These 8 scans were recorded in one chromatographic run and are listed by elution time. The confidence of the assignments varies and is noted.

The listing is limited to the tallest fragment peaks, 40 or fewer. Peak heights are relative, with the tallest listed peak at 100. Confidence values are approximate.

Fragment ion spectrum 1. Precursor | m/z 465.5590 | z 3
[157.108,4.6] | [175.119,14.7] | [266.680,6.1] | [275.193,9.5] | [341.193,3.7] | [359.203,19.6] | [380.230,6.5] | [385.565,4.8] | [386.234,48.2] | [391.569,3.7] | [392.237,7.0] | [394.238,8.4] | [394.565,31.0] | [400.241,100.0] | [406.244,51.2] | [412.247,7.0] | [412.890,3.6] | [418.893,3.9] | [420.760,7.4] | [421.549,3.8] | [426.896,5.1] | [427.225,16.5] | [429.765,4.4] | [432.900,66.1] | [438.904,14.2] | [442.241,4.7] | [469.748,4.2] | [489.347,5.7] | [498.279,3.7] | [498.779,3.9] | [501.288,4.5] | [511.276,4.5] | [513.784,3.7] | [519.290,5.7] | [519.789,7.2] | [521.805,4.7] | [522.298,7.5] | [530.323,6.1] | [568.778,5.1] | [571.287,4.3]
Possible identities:
#1 [TMTpro]-ARS[Phospho]RT[Phospho]PSR (highly likely)
Peak assignments:
157.11 y1-H2O
175.12 y1
266.68 b2++
341.19 y3-H2O
359.20 y3
432.90 parent-H3PO4+++
442.24 y4-H3PO4
469.75 b5-H3PO4++

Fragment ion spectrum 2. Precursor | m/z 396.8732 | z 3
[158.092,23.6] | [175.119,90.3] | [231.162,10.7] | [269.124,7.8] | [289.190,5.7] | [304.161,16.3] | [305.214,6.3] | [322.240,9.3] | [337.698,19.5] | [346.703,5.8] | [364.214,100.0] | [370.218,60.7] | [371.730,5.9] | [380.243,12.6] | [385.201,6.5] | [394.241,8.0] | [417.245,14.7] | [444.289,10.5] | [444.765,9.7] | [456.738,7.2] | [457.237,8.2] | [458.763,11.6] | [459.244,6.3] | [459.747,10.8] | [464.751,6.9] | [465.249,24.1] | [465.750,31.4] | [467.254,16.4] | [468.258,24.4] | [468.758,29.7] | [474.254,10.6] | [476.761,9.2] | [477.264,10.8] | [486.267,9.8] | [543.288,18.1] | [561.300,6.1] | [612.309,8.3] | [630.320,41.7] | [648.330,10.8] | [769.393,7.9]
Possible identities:
#1 [TMTpro]-RSGS[Phospho]LER (highly likely)
#2 [TMTpro]-RS[Phospho]GSLER (less likely)
Positional isomers that this scan does not fully resolve.
Peak assignments, taking the likeliest candidate:
158.09 y1-NH3
175.12 y1
231.16 b1++
304.16 y2
305.21 cleaved tag
337.70 b4-H3PO4++
364.21 parent-H3PO4+++
394.24 b5-H3PO4++
417.25 y3
458.76 b6-H3PO4++
486.27 y4-H3PO4
543.29 y5-H3PO4
630.32 y6-H3PO4

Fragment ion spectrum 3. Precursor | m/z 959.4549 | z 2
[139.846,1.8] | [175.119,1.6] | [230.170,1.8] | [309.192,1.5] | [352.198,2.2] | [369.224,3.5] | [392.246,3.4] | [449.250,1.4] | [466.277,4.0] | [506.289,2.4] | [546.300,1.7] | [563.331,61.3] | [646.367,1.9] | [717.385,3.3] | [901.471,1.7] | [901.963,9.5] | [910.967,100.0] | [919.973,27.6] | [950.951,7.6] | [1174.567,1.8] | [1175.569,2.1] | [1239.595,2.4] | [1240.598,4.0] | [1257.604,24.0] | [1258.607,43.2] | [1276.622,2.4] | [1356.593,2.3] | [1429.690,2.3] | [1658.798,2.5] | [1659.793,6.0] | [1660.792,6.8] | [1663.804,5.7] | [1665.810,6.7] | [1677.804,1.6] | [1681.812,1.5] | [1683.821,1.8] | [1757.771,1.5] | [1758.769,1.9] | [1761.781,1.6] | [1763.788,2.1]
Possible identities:
#1 [TMTpro]-SGGGPGPSGSET[Phospho]PPPPR (almost certain)
Peak assignments:
175.12 y1
352.20 y3-NH3
369.22 y3
392.25 b1
449.25 y4-NH3
466.28 y4
506.29 b3
546.30 y5-NH3
563.33 y5
646.37 y6-H3PO4
717.39 b6
901.47 b8
1174.57 b11
1175.57 b11 M+1
1257.60 b12-H3PO4

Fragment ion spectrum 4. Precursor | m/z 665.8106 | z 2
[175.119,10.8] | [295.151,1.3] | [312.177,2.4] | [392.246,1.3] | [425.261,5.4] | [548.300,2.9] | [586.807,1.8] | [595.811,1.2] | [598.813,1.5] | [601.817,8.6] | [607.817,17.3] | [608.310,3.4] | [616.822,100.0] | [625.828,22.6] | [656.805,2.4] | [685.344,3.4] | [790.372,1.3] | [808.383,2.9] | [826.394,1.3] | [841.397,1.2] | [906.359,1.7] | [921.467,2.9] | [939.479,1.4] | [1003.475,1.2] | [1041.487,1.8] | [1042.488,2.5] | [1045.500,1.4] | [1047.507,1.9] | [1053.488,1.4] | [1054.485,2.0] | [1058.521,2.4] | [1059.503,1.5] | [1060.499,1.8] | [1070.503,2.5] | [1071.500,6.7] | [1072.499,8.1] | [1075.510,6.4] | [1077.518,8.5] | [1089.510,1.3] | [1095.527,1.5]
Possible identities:
#1 [TMTpro]-SS[Phospho]SMELHR (about even)
#2 [TMTpro]-SSS[Phospho]MELHR (about even)
Positional isomers that this scan does not fully resolve.
Peak assignments, taking the likeliest candidate:
175.12 y1
295.15 y2-NH3
312.18 y2
392.25 b1
425.26 y3
548.30 b3-H3PO4
616.82 parent-H3PO4++
656.81 parent-H2O++
685.34 y5
808.38 b5-H3PO4
841.40 y7-H3PO4
906.36 b5
921.47 b6-H3PO4
1058.52 b7-H3PO4

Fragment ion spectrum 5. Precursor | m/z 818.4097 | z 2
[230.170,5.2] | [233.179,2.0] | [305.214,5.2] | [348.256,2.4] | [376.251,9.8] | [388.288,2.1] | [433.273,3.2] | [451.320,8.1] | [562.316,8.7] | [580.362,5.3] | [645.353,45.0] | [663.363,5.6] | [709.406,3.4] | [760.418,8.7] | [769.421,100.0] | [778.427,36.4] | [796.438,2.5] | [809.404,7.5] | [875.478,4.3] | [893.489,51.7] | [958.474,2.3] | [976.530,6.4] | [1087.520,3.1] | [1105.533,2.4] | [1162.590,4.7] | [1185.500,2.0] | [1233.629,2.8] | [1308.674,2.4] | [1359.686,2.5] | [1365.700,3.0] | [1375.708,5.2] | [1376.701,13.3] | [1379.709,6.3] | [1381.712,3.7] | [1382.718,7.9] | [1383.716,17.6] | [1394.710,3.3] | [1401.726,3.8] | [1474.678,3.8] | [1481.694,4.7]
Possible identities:
#1 [TMTpro]-AGET[Phospho]PSEEK[TMTpro] (highly likely)
Peak assignments:
305.21 cleaved tag
348.26 a1
376.25 b1
433.27 b2
451.32 y1
562.32 b3
580.36 y2
645.35 b4-H3PO4
709.41 y3
769.42 parent-H3PO4++
778.43 y4-H2O
796.44 y4
809.40 parent-H2O++
875.48 y5-H2O
893.49 y5
958.47 b7-H3PO4
976.53 y6-H3PO4
1087.52 b8-H3PO4
1162.59 y8-H3PO4
1185.50 b8

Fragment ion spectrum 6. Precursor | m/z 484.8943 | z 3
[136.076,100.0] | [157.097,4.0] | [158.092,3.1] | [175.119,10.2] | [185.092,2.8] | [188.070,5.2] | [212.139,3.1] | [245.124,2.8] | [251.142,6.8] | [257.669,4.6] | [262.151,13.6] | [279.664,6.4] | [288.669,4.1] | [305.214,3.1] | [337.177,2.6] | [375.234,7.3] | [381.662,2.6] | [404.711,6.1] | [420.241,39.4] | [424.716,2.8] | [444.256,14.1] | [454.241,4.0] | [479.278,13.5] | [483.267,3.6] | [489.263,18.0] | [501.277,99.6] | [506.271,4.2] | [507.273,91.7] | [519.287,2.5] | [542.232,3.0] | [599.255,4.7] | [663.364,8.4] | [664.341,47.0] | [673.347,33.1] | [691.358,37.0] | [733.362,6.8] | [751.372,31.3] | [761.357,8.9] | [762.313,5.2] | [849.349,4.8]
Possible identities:
#1 [TMTpro]-DSPSYGS[Phospho]LSR (almost certain)
Peak assignments:
136.08 Imm-Y
157.10 int. SP-CO
158.09 y1-NH3
175.12 y1
185.09 int. SP
245.12 y2-NH3
251.14 y5-H3PO4++
262.15 y2
305.21 cleaved tag
375.23 y3
381.66 y6++
420.24 b1
424.72 y8-H3PO4++
444.26 y4-H3PO4
479.28 a2
489.26 b2-H2O
501.28 y5-H3PO4
507.27 b2
542.23 y4
599.26 y5
663.36 a4
664.34 y6-H3PO4
673.35 b4-H2O
691.36 b4
751.37 y7-H3PO4
762.31 y6
849.35 y7

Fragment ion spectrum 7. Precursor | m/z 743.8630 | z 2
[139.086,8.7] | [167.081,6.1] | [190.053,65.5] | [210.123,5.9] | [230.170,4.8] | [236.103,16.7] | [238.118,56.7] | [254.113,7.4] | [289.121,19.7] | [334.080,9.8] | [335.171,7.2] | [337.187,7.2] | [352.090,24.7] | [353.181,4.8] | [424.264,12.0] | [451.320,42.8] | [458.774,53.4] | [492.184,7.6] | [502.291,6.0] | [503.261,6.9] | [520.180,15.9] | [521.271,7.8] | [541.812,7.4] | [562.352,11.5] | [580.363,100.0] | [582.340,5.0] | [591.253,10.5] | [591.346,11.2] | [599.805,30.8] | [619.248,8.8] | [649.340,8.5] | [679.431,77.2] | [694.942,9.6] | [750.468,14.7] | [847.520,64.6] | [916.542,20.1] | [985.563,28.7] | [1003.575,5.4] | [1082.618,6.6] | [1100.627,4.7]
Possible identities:
#1 [Acetyl]-M[Oxidation]VPSS[Phospho]PAVEK[TMTpro] (highly likely)
Peak assignments:
190.05 b1
289.12 b2
334.08 int. PSS[Phospho]-H2O
352.09 int. PSS[Phospho]
424.26 y5++
451.32 y1
458.77 y6-H3PO4++
502.29 y7-H3PO4++
520.18 int. PSS[Phospho]PA
562.35 y2-H2O
580.36 y2
599.81 y8++
619.25 int. PSS[Phospho]PAV
649.34 y9++
679.43 y3
750.47 y4
847.52 y5
916.54 y6-H3PO4
1003.58 y7-H3PO4
1100.63 y8-H3PO4

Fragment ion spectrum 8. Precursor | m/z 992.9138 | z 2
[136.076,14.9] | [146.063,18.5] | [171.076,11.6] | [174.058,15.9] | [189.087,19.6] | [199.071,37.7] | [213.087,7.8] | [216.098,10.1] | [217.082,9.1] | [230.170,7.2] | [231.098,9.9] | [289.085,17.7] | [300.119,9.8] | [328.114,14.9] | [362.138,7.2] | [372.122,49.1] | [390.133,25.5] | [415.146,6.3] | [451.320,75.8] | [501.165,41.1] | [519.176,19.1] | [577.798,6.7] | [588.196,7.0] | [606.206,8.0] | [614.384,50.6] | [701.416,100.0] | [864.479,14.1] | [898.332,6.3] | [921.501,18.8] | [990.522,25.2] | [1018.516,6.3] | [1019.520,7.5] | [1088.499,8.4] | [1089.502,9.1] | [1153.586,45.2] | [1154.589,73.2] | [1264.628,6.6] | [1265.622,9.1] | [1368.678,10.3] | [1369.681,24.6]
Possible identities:
#1 [Acetyl]-MDTESQYS[Phospho]GYSYK[TMTpro] (almost certain)
Peak assignments:
136.08 Imm-Y
146.06 a1
174.06 b1
189.09 int. DT-CO
199.07 int. DT-H2O
213.09 int. TE-H2O
216.10 int. SQ
217.08 int. DT
231.10 int. TE
289.09 b2
362.14 a3
372.12 b3-H2O
390.13 b3
451.32 y1
501.17 b4-H2O
519.18 b4
588.20 b5-H2O
606.21 b5
614.38 y2
701.42 y3
864.48 y4
921.50 y5
990.52 y6-H3PO4
1088.50 y6
1089.50 y6 M+1
1153.59 y7-H3PO4
1368.68 y9-H3PO4

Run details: The material is from Homo sapiens. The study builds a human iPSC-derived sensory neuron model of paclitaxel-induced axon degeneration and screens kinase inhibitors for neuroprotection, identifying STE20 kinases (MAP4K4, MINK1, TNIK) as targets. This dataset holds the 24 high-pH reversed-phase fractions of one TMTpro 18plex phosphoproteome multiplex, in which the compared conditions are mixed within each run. Conditions of this sample: run type: fraction series; extract: Fe-NTA phosphopeptide enrichment; fraction: 19. Proteins were subjected to digestion with trypsin. How were the spectra acquired? On Orbitrap Ascend, using HCD.